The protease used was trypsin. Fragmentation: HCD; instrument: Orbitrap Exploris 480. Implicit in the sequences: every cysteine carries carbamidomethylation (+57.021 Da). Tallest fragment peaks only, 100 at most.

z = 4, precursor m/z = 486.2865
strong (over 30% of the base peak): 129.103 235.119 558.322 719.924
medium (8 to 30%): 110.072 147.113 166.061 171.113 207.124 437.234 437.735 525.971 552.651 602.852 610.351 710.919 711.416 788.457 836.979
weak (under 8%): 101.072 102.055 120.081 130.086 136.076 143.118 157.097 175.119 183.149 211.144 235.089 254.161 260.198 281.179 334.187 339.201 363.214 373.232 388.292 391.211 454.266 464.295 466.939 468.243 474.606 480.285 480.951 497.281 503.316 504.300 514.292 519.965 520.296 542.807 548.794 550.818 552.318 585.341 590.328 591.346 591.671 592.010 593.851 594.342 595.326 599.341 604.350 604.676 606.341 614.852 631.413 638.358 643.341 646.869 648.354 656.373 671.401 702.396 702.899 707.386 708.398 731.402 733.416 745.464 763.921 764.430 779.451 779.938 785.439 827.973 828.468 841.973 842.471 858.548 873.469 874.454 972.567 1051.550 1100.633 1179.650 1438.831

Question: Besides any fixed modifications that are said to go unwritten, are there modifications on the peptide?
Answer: None to report.

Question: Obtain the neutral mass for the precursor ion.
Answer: 1941.117 Da. Working: subtract the proton mass 1.00728 from the m/z, then multiply by 4.

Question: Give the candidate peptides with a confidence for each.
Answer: LGVPHPLQQNLNKDKIK [99%]

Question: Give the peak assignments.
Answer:
imm(Q) 101.072
imm(H) 110.072
y(1)-H2O 129.103
y(1)-NH3 130.086
a(2) 143.118
y(1) 147.113
int. GV 157.097
b(2) 171.113
int. PH-CO 207.124
y(5)^3 211.144
int. PH 235.119
y(2) 260.198
int. VPH 334.187
int. PLQ 339.201
y(6)^2 373.232
y(3) 388.292
int. GVPH 391.211
y(12)^3 480.285
y(4) 503.316
b(5) 504.300
y(13)^3 525.971
b(10)^2 542.807
y(9)^2 550.818
y(14)^3 558.322
b(11)-H2O^2 590.328
y(15)^3 591.346
b(11)^2 599.341
y(10)-NH3^2 606.341
y(16)^3 610.351
y(10)^2 614.852
y(5) 631.413
b(12)^2 656.373
y(11)^2 671.401
y(12)-H2O^2 710.919
b(13)-H2O^2 711.416
y(12)^2 719.924
y(6) 745.464
y(13)-H2O^2 779.451
y(13)-NH3^2 779.938
y(13)^2 788.457
y(14)-H2O^2 827.973
y(14)-NH3^2 828.468
y(14)^2 836.979
b(15)^2 841.973
b(15)^2 iso1 842.471
y(7) 858.548
y(9) 1100.633
b(11)-H2O 1179.650
y(12) 1438.831

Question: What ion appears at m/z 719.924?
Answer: At m/z 719.924 the ion is y(12)^2, which denotes the last 12 residues (PLQQNLNKDKIK), charge 2+.

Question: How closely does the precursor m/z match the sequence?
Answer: Theory gives m/z 486.2863; the error is then +0.5 ppm.